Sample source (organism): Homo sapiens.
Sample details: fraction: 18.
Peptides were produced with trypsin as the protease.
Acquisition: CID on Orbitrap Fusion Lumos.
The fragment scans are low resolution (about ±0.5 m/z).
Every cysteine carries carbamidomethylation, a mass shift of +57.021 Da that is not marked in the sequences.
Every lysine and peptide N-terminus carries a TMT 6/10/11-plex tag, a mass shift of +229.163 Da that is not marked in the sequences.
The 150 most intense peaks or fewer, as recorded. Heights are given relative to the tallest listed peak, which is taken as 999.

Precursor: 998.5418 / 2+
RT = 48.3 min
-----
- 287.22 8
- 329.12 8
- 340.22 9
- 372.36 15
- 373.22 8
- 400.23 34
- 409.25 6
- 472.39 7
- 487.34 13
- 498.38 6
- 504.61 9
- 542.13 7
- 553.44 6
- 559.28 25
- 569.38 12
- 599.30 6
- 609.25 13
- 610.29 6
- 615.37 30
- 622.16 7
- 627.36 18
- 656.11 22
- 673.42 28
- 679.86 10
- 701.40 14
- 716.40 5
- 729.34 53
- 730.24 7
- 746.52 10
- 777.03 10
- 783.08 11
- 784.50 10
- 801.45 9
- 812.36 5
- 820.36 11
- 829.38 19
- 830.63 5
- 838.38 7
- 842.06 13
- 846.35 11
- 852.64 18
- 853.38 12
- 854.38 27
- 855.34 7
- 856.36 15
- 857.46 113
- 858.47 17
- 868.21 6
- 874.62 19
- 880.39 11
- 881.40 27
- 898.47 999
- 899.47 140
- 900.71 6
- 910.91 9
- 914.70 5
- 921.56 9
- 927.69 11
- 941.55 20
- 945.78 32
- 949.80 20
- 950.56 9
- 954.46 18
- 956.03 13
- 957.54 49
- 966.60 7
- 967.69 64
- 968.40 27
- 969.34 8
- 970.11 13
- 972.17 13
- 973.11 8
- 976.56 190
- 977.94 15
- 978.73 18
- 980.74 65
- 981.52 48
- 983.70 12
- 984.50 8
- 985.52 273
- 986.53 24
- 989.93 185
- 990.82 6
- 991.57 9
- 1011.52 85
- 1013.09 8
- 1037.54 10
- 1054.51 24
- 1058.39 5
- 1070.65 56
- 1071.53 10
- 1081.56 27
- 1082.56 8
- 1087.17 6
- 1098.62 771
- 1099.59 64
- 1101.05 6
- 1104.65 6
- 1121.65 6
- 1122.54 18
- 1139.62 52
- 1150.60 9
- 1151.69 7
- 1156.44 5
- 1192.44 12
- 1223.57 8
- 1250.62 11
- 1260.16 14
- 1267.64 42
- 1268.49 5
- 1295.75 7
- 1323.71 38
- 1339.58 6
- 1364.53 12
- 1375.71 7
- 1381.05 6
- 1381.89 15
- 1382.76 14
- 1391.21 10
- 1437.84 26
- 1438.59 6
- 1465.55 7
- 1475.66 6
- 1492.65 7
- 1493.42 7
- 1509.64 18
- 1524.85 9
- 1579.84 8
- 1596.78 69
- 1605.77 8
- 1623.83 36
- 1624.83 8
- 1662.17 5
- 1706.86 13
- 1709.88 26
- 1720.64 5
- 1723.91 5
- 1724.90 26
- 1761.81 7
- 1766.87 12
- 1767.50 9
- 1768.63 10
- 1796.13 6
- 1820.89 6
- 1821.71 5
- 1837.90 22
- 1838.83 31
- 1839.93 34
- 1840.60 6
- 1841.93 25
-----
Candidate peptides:
1. GLSQNQQIPQNSVTPR	firm
Mass error: -0.5 ppm; Matched intensity: 64%; Cleavages seen: 11 of 15; Organism: Homo sapiens; Observed mass: 1995.069 Da; Stretches of unproven order: S3-Q4, P9-Q10, S12-V13, P15-R16
Explained peaks: [(559.28, "y5"), (673.42, "y6"), (898.47, "y8"), (1011.52, "y9"), (1139.62, "y10"), (1267.64, "y11"), (1596.78, "y14"), (1709.88, "y15"), (400.23, "b2"), (615.37, "b4"), (729.34, "b5"), (857.46, "b6"), (985.52, "b7"), (1098.62, "b8"), (1323.71, "b10"), (1437.84, "b11"), (1623.83, "b13"), (1724.90, "b14"), (881.40, "y8-NH3"), (968.40, "b7-NH3"), (1081.56, "b8-NH3"), (957.54, "a7"), (1070.65, "a8"), (730.24, "b5 iso1"), (858.47, "b6 iso1"), (899.47, "y8 iso1"), (969.34, "b7-NH3 iso1"), (986.53, "b7 iso1"), (1082.56, "b8-NH3 iso1"), (1099.59, "b8 iso1"), (1268.49, "y11 iso1"), (1624.83, "b13 iso1")]